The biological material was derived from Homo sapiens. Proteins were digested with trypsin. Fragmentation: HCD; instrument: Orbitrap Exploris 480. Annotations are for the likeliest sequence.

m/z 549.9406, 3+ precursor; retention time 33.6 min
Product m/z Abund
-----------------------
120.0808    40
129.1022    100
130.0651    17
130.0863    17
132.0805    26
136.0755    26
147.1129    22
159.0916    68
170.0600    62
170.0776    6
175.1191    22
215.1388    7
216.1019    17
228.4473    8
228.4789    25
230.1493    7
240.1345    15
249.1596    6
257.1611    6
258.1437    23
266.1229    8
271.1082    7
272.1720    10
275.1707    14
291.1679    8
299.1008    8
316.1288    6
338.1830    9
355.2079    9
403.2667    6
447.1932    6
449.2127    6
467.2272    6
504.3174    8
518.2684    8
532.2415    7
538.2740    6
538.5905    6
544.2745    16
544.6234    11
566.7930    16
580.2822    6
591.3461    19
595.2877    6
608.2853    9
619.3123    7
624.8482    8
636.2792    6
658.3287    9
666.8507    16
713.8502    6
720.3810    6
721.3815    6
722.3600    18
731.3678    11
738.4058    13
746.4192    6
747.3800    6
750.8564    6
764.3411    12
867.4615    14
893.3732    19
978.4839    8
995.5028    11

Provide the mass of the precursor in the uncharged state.
Subtract 1.00728 from the m/z and multiply the result by 3: 1646.800 Da.

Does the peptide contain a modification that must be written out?
No modifications to list.

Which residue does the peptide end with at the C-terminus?
Lysine, written K.

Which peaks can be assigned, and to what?
y1 +K 147.1129; y2 +Q 275.1707; y3 +K 403.2667; y4 +T 504.3174; y5 +S 591.3461; y6 +F 738.4058; y7 +E 867.4615; y8 +Q 995.5028; y9²⁺ +H 566.7930; y11²⁺ +SL 666.8507; y12²⁺ +E 731.3678; b2 +WE 316.1288; y1-H2O 129.1022; y1-NH3 130.0863; y2-H2O 257.1611; y2-NH3 258.1437; y6-NH3 721.3815; y8-NH3 978.4839; y11-NH3²⁺ 658.3287; y12-H2O²⁺ 722.3600; b6-NH3 764.3411; b7-NH3 893.3732; b7-NH3²⁺ 447.1932; precursor-NH3³⁺ 544.2745; int. TK 230.1493; int. HQ 266.1229; int. SLH 338.1830; int. ESLH 467.2272; F immonium 120.0808; W immonium 159.0916

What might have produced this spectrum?
WESLHQEFSTKQK, confident, 99%

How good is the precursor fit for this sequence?
We calculate m/z 549.9424, so the error is -3.2 ppm.

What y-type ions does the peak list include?
y1, y2, y3, y4, y5, y6, y7, y8, y9, y11 and y12.

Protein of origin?
Nesprin-1 (SYNE1, Q8NF91), residues 6299 to 6311.